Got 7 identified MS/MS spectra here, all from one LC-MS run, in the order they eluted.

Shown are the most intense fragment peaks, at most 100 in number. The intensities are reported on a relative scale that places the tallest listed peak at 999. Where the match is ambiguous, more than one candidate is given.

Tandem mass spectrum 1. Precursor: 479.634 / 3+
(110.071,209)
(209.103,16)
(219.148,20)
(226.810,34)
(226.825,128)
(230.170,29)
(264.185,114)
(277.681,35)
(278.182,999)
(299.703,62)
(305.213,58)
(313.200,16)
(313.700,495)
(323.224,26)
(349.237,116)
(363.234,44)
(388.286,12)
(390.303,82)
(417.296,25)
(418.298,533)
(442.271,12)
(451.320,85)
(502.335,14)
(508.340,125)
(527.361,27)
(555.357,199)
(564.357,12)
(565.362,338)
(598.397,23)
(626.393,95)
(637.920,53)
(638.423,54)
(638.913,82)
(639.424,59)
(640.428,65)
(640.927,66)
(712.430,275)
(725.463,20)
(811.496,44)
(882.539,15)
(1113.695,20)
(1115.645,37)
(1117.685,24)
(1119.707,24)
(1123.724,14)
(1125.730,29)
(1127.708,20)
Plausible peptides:
#1 (+304.21)-IHAVFGGK(+304.21) [0.99]
Share of listed intensity explained: 75% | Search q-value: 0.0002 | Neutral mass: 1435.880 Da
Annotation:
110.071	H immonium
209.103	HA internal
278.182	b2²⁺
305.213	intact tag
313.700	b3²⁺
363.234	b4²⁺
390.303	a1
418.298	b1
451.320	y1
508.340	y2
527.361	a2
555.357	b2
565.362	y3
598.397	a3
626.393	b3
712.430	y4
725.463	b4
811.496	y5
882.539	y6

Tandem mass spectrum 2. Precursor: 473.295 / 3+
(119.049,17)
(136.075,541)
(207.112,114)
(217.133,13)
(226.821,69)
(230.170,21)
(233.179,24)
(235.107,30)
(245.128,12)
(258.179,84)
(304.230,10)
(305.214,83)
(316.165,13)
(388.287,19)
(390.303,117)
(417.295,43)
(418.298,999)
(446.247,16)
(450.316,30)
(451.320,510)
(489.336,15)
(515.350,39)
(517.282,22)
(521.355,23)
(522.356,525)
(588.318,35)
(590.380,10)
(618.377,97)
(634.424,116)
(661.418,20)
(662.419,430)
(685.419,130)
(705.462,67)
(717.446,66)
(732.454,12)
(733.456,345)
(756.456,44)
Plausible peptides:
#1 (+304.21)-LPFAYAK(+304.21) [0.99]
Share of listed intensity explained: 87% | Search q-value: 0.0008 | Neutral mass: 1416.863 Da
Annotation:
136.075	Y immonium
207.112	AY-CO internal
217.133	PF-CO internal
235.107	AY internal
245.128	PF internal
305.214	intact tag
316.165	PFA internal
390.303	a1
418.298	b1
451.320	y1
515.350	b2
522.356	y2
634.424	a3
662.419	b3
685.419	y3
705.462	a4
733.456	b4
756.456	y4

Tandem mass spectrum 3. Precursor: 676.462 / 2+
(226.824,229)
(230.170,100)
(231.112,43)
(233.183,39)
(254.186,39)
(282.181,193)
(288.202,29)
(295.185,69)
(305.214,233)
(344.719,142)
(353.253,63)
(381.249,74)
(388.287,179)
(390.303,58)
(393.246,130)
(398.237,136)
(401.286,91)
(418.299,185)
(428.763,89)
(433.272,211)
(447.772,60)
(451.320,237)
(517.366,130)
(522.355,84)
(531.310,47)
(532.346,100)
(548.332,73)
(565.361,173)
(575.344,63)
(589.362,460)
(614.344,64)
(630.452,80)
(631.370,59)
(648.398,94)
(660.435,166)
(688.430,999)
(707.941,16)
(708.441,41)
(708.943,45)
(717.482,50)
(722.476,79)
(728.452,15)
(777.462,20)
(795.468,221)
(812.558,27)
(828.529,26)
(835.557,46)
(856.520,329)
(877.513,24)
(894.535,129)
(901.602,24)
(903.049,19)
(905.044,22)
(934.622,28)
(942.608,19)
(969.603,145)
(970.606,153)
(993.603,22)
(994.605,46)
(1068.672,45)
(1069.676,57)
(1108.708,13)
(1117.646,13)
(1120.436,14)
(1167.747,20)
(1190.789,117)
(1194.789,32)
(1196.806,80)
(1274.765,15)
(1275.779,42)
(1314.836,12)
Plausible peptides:
#1 (+304.21)-LVISIAK(+304.21) [0.90]
Share of listed intensity explained: 17% | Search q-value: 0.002 | Neutral mass: 1350.909 Da
Annotation:
305.214	intact tag
390.303	a1
418.299	b1
451.320	y1
517.366	b2
522.355	y2
630.452	b3
717.482	b4
722.476	y4
812.558	b5-H2O
835.557	y5
901.602	b6
934.622	y6

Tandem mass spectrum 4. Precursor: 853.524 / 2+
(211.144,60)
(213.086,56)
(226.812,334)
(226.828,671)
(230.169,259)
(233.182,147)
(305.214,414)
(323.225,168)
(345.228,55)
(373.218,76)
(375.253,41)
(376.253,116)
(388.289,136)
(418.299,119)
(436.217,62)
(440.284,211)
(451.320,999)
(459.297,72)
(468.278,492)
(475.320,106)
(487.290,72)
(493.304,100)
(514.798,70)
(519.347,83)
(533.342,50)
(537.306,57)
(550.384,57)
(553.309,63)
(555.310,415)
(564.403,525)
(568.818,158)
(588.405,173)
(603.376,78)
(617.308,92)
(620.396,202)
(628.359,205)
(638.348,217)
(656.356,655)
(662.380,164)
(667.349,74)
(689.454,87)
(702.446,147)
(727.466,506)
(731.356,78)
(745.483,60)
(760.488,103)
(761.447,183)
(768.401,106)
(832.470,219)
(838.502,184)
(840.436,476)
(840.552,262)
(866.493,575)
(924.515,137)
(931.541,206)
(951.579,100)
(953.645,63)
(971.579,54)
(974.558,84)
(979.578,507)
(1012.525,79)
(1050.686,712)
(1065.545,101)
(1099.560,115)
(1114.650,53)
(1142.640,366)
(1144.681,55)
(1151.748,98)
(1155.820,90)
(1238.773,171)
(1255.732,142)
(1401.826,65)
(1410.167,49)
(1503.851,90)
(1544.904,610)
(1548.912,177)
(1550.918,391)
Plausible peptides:
#1 (+304.21)-YSTPLLYLK(+304.21) [0.99]
Share of listed intensity explained: 50% | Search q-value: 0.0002 | Neutral mass: 1705.033 Da
Annotation:
211.144	PL internal
305.214	intact tag
440.284	a1
451.320	y1
468.278	b1
487.290	PLLY internal
555.310	b2
564.403	y2
628.359	a3
638.348	b3-H2O
656.356	b3
727.466	y3
838.502	a5
840.552	y4
866.493	b5
951.579	a6
979.578	b6
1050.686	y6
1114.650	a7
1142.640	b7
1238.773	y8
1255.732	b8

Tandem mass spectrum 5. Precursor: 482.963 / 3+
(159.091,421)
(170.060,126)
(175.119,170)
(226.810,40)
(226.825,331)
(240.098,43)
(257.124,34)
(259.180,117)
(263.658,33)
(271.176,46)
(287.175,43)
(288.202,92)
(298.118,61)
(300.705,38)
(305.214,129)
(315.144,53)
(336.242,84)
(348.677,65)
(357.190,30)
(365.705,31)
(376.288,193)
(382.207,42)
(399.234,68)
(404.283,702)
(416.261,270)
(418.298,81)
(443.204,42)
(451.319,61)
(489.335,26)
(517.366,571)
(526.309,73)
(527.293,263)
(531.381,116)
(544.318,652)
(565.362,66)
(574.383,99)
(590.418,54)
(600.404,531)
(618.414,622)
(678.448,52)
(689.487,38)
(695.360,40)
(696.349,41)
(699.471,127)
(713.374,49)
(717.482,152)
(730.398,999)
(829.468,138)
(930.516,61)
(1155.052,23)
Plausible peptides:
#1 (+304.21)-VLTVWQQLR [0.99]
Share of listed intensity explained: 80% | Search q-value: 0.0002 | Neutral mass: 1445.867 Da
Annotation:
159.091	W immonium
175.119	y1
257.124	QQ internal
271.176	y2-NH3
288.202	y2
305.214	intact tag
315.144	WQ internal
357.190	y5-NH3²⁺
365.705	y5²⁺
376.288	a1
399.234	y3-NH3
404.283	b1
416.261	y3
443.204	WQQ internal
517.366	b2
526.309	y4-H2O
527.293	y4-NH3
544.318	y4
590.418	a3
600.404	b3-H2O
618.414	b3
689.487	a4
699.471	b4-H2O
713.374	y5-NH3
717.482	b4
730.398	y5
829.468	y6
930.516	y7

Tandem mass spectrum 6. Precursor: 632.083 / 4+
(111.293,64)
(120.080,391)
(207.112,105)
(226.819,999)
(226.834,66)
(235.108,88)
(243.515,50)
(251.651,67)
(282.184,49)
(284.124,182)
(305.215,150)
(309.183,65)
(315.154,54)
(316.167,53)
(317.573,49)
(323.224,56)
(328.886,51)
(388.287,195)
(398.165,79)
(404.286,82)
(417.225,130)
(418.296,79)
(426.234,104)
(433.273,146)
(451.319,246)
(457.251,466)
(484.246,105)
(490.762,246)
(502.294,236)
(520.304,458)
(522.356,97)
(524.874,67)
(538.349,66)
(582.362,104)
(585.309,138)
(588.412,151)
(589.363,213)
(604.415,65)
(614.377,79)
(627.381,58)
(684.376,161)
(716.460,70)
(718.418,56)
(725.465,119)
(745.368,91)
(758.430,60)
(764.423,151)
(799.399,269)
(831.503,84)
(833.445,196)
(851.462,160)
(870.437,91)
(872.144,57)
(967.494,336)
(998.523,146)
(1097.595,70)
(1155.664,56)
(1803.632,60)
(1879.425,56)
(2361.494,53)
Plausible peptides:
#1 (+304.21)-QSPFSFVLSFNPADVQPNAR [0.99]
Share of listed intensity explained: 51% | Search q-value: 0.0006 | Neutral mass: 2524.303 Da
Annotation:
120.080	F immonium
207.112	FS-CO internal
235.108	FS internal
284.124	PAD internal
305.215	intact tag
398.165	NPAD internal
433.273	b1
457.251	y4
484.246	y9²⁺
502.294	b2-H2O
520.304	b2
585.309	y5
589.363	a3
684.376	y6
764.423	b4
799.399	y7
833.445	b5-H2O
851.462	b5
870.437	y8
967.494	y9
998.523	b6
1097.595	b7

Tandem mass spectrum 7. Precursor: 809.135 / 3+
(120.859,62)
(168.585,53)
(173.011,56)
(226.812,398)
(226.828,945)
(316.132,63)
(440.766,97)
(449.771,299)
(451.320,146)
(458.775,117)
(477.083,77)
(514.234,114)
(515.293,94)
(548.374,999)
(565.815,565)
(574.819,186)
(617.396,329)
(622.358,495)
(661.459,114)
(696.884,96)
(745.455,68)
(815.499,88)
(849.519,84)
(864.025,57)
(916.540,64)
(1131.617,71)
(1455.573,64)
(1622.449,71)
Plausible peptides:
#1 (+304.21)-AQLPTTMTLMALGMLPK(+304.21) [0.90]
Share of listed intensity explained: 32% | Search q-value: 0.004 | Neutral mass: 2424.383 Da
Annotation:
451.320	y1
548.374	y2
617.396	b3
661.459	y3
815.499	b5
849.519	y5
916.540	b6
1131.617	b8-NH3

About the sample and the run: Cleaved with trypsin. Run on Orbitrap Fusion Lumos.